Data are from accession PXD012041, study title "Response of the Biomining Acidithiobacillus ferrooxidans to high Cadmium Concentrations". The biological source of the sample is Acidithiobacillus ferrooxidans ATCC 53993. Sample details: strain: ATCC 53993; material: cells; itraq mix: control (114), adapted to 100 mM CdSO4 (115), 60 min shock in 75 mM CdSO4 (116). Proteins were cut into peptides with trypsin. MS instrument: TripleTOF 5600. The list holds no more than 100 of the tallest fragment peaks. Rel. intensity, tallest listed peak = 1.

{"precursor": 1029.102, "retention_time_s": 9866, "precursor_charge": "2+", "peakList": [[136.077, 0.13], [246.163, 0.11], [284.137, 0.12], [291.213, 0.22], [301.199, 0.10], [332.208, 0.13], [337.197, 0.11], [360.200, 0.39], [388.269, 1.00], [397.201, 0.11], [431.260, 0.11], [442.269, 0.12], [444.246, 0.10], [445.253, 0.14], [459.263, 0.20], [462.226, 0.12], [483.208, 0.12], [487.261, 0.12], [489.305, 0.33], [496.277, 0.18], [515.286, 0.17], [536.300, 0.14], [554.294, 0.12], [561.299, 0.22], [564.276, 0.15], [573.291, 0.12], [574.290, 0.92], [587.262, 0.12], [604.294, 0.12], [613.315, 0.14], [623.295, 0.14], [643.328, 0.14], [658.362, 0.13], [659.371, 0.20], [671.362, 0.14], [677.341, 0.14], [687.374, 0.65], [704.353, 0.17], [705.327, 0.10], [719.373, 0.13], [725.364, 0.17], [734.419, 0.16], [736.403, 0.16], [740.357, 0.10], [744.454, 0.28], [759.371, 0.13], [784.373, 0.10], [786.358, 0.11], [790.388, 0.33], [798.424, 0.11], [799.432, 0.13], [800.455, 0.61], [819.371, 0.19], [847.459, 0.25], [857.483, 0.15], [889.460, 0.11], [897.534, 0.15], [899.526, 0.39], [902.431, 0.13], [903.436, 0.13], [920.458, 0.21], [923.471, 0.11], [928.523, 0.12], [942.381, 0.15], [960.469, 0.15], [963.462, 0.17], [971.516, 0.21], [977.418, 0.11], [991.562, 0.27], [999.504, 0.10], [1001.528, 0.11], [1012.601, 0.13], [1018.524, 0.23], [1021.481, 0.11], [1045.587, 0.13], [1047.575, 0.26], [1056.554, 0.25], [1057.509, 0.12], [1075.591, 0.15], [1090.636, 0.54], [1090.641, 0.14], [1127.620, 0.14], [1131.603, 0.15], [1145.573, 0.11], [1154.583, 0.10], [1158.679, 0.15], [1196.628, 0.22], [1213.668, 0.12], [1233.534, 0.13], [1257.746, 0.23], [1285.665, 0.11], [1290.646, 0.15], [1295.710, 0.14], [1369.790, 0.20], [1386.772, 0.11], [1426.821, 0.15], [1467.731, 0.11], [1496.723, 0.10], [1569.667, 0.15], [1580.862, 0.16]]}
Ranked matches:
* [iTRAQ4plex]-SGAVDLIVIDSVAALTPK[iTRAQ4plex] (prob. 0.99)
Elemental formula: C87[13C]6H161N21[15N]2O28
Matched intensity: 31%
Protein match: Protein RecA (recA, B5EQ47)
Location: 135-152
Neutral mass: 2056.189 Da
Residues the ladder does not order: S1-A3, S11-L15
Annotation: {"291.21": "y1+", "388.27": "y2+", "489.31": "y3+", "1045.59": "y9+", "1158.68": "y10+", "1257.75": "y11+", "360.20": "b3+", "459.26": "b4+", "574.29": "b5+", "687.37": "b6+", "800.46": "b7+", "899.53": "b8+", "1012.60": "b9+", "1127.62": "b10+", "1295.71": "b12-H2O+", "332.21": "a3+"}